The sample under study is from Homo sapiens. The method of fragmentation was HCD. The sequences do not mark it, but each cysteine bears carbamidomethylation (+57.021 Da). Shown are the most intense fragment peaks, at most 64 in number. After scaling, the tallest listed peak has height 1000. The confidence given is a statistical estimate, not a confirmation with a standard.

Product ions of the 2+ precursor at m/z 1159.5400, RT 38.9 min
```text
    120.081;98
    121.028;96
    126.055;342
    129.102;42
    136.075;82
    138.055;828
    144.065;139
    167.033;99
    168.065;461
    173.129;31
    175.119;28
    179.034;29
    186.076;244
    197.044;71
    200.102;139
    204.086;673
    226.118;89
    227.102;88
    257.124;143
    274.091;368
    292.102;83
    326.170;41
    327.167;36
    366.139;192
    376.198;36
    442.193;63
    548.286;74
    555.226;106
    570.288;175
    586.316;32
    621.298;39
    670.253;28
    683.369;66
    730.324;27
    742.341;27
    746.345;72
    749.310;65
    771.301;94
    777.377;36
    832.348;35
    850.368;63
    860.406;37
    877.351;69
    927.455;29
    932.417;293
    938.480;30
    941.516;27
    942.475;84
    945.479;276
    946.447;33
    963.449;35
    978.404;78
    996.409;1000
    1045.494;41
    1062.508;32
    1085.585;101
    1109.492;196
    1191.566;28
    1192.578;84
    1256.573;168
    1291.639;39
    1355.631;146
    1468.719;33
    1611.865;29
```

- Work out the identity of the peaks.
  y4: 555.23
y5 +D: 670.25
y6 +T: 771.30
y8 +PQ: 996.41
y9 +L: 1109.49
y10 +F: 1256.57
y11 +V: 1355.63
y12 +I: 1468.72
b2 +AQ: 200.10
b3 +G: 257.12
b7: 749.31
b9 +TI: 963.45
b10 +V: 1062.51
y8-CH4SO: 932.42
y8-H2O: 978.40
y11-CH4SO: 1291.64
b8-H2O: 832.35
b10-NH3: 1045.49
b11-H2O: 1191.57
internal PQT: 327.17
internal PQTD: 442.19
internal PQTDK: 570.29
immonium F: 120.08

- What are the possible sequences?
  - AQGFTEDTIVFLPQTDKCM[Oxidation]T, 99%

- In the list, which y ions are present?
  y4, y5, y6, y8, y9, y10, y11 and y12.

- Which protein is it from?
  Prostaglandin-H2 D-isomerase (PTGDS, P41222), residues 169 to 188.

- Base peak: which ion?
  That peak, m/z 996.409, is y8: the last 8 residues (PQTDKCMT), charge 1+.

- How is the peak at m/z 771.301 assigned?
  Identity of m/z 771.301: y6 - the last 6 residues (TDKCMT), charge 1+.